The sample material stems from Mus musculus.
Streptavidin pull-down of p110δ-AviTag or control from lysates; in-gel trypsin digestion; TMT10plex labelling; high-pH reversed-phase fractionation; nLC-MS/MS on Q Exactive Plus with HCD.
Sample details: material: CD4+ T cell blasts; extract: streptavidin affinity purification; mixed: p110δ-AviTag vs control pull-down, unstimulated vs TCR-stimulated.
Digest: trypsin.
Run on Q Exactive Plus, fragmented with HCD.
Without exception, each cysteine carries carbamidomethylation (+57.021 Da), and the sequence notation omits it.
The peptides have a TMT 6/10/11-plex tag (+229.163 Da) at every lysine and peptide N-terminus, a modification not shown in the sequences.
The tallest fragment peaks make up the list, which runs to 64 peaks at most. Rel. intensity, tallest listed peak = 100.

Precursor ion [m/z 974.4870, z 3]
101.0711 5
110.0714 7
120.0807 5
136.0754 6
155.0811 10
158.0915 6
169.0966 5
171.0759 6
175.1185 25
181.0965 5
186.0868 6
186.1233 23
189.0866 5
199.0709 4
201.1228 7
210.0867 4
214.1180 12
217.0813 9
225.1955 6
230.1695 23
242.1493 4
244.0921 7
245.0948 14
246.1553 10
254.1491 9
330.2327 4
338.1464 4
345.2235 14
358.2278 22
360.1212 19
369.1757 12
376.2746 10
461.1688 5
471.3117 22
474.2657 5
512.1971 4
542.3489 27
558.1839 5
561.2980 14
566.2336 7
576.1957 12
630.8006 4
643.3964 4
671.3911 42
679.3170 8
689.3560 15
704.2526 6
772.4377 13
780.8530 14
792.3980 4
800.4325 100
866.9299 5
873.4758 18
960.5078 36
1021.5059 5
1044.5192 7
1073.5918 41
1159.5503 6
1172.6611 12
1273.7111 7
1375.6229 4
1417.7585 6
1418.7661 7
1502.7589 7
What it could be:
- QLAEEPM(+15.99)DTDQGSTVLSAIQSEVAR selected as M+1 (0.90)
PTMs: oxidation on M7 | Elemental formula: C118[13C]4H203N32[15N]O47S | Intensity explained: 77% | Cleavages seen: 20 of 24 | Observed mass: 2920.439 Da (M+1 peak) | Residues whose order the peaks leave open: P6-M7, T9-D10, G12-S13, A18-I19
Peak assignments: 101.0711 imm Q; 158.0915 y1-NH3; 171.0759 int. ST-H2O; 175.1185 y1; 186.0868 int. QG; 189.0866 int. ST; 199.0709 int. DT-H2O; 201.1228 int. TV; 217.0813 int. DT; 230.1695 whole tag; 242.1493 int. IQ; 244.0921 int. DQ; 245.0948 int. PM(+15.99); 246.1553 y2; 330.2327 a1; 345.2235 y3; 358.2278 b1; 360.1212 int. PM(+15.99)D; 461.1688 int. PM(+15.99)DT; 471.3117 b2; 474.2657 y4; 542.3489 b3; 561.2980 y5; 576.1957 int. PM(+15.99)DTD; 643.3964 a4; 671.3911 b4; 689.3560 y6; 704.2526 int. PM(+15.99)DTDQ; 772.4377 a5; 800.4325 b5; 873.4758 y8; 960.5078 y9; 1044.5192 b7; 1073.5918 y10; 1159.5503 b8; 1172.6611 y11; 1273.7111 y12; 1375.6229 b10; 1417.7585 y14; 1418.7661 y14 isotope